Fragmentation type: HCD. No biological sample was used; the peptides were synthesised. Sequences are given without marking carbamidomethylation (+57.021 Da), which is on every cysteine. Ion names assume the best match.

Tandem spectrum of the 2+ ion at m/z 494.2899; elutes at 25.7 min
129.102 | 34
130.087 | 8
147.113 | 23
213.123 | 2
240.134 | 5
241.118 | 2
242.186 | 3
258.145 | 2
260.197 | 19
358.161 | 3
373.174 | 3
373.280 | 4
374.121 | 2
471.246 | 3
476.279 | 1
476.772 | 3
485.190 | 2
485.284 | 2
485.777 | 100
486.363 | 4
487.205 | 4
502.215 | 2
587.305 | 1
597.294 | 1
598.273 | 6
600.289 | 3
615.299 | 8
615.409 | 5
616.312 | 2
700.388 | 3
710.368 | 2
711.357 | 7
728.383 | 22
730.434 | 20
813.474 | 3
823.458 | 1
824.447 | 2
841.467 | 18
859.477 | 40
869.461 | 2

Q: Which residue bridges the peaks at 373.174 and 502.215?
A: The match is glutamate (E): gap 129.041, residue mass 129.043.

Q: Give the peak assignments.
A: 147.113 = y1, 260.197 = y2, 373.280 = y3, 486.363 = y4, 615.409 = y5, 730.434 = y6, 859.477 = y7, 258.145 = b2, 373.174 = b3, 502.215 = b4, 615.299 = b5, 728.383 = b6, 841.467 = b7, 129.102 = y1-H2O, 130.087 = y1-NH3, 242.186 = y2-H2O, 240.134 = b2-H2O, 241.118 = b2-NH3, 485.190 = b4-NH3, 597.294 = b5-H2O, 598.273 = b5-NH3, 710.368 = b6-H2O, 711.357 = b6-NH3, 823.458 = b7-H2O, 824.447 = b7-NH3, 587.305 = a5, 700.388 = a6, 813.474 = a7, 485.284 = parent-H2O++, 485.777 = parent-NH3++, 358.161 = int DEL, 374.121 = int EDE, 471.246 = int DELI, 487.205 = int EDEL

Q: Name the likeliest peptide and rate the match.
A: KEDELILK
Probability: 99%